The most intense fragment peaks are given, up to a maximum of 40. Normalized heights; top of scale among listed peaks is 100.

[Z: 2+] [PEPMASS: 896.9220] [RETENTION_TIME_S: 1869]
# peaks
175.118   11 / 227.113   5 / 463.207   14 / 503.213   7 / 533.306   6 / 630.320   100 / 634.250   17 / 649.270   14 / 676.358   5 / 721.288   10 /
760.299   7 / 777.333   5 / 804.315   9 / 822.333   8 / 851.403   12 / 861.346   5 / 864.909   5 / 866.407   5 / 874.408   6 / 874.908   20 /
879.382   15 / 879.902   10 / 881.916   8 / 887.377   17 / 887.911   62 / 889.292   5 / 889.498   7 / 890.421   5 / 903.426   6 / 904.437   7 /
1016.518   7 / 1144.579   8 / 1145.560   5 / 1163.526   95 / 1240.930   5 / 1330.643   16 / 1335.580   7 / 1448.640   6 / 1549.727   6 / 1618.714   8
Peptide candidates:
- SRTLGDSWLQGEC[Carbamidomethyl]QR, 0.99
Mods: carbamidomethylation on C13
Formula: C73H117N25O26S
Monoisotopic mass: 1791.8322 Da
Precursor mass error: -1.6 ppm
Backbone bonds with an ion: 9 of 14
Measured neutral mass: 1791.829 Da
Peaks accounted for:
* 175.118 = y1 +R
* 463.207 = y3 +C[Carbamidomethyl]Q
* 649.270 = y5 +GE
* 777.333 = y6 +Q
* 890.421 = y7 +L
* 1163.526 = y9 +SW
* 1335.580 = y11 +GD
* 1448.640 = y12 +L
* 1549.727 = y13 +T
* 630.320 = b6
* 903.426 = b8 +SW
* 1016.518 = b9 +L
* 1144.579 = b10 +Q
* 1330.643 = b12 +GE
* 1618.714 = b14 +C[Carbamidomethyl]Q
* 760.299 = y6-17
* 227.113 = b2-17
* 887.911 = precursor-18^2

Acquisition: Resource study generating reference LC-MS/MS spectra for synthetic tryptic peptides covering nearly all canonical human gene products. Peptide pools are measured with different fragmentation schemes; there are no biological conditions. Sample conditions: run type: standard. Fragmentation was done with HCD. Source: synthetic peptides.